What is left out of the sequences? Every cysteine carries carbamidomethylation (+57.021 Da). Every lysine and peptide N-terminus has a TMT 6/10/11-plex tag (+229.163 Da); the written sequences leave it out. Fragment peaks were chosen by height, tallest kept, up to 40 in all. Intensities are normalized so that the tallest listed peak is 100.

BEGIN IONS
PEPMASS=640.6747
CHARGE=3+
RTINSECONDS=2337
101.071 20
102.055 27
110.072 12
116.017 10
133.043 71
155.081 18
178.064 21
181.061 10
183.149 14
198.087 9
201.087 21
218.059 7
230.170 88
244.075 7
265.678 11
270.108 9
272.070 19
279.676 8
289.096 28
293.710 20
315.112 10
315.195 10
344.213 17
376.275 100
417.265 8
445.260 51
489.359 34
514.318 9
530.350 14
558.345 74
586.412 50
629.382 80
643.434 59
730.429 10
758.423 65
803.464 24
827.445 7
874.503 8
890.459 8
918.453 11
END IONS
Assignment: NTIAECQACGPLK
How sure: 0.99
PTMs: only the fixed ones
Monoisotopic mass: 1919.0010 Da
Precursor mass error: +0.6 ppm
Explained intensity: 85%
Bond coverage: 12 of 12
Taxon: Homo sapiens
Precursor neutral mass: 1919.002 Da
Fragment ions: {"376.275": "y1 +K", "489.359": "y2 +L", "586.412": "y3 +P", "293.710": "y3++", "643.434": "y4 +G", "803.464": "y5 +C", "874.503": "y6 +A", "344.213": "b1 +N", "445.260": "b2 +T", "558.345": "b3 +I", "629.382": "b4 +A", "758.423": "b5 +E", "918.453": "b6 +C", "417.265": "a2", "530.350": "a3", "730.429": "a5", "890.459": "a6", "155.081": "internal GP", "201.087": "internal AE", "218.059": "internal CG", "289.096": "internal CQ", "315.112": "internal CGP", "101.071": "immonium Q", "102.055": "immonium E", "133.043": "immonium C(cam)", "230.170": "intact tag"}

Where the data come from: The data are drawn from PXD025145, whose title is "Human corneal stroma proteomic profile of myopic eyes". Sample origin: Homo sapiens. The peptides come from proteins digested with trypsin. Fragmentation was carried out by HCD, with Q Exactive as the instrument.